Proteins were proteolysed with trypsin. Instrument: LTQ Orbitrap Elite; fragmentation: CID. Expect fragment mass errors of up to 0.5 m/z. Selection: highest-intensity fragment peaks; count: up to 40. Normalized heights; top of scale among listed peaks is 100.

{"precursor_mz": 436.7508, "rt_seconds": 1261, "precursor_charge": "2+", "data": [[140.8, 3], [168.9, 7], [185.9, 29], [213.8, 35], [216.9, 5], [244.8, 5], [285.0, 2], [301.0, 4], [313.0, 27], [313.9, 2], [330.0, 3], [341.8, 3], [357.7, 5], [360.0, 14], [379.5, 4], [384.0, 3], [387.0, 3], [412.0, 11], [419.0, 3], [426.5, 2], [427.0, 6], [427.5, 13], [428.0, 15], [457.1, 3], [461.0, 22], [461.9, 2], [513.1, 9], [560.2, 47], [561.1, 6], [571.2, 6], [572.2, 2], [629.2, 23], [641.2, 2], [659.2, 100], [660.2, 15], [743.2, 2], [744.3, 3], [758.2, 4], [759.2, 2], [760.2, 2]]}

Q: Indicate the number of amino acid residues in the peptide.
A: Peptide length = 9 residues.

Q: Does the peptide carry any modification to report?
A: None to report.

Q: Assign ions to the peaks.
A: 360.0 y4 | 461.0 y5 +T | 560.2 y6 +V | 659.2 y7 +V | 330.0 y7^2 | 758.2 y8 +V | 379.5 y8^2 | 213.8 b2 +NV | 313.0 b3 +V | 412.0 b4 +V | 513.1 b5 +T | 185.9 a2 | 427.5 parent-H2O^2 | 461.9 y5 13C | 561.1 y6 13C | 660.2 y7 13C

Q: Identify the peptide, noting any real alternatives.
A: NVVVTGAGR, probability 0.99